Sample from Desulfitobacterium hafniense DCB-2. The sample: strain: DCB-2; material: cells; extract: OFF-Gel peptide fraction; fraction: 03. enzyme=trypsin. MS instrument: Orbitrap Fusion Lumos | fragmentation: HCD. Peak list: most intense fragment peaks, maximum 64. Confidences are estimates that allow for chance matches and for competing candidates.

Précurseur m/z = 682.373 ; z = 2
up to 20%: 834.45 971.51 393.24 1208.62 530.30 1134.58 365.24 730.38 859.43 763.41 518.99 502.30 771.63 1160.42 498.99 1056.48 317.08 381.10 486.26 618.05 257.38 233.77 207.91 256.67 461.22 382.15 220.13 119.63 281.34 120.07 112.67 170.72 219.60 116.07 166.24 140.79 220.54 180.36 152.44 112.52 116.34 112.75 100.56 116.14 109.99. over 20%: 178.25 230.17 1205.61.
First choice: (tmt)-YHAEEEK(tmt) - 0.95
Molecular formula: C55[13C]8H96N12[15N]2O19 | Calculated monoisotopic mass: 1362.7185 Da | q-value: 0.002 | Order not shown by the fragments: E6-K7
Labelled peaks: 230.17 cleaved tag; 834.45 y5; 971.51 y6; 393.24 b1; 530.30 b2; 365.24 a1; 730.38 b4; 859.43 b5; 763.41 y4; 502.30 a2; 486.26 y6^2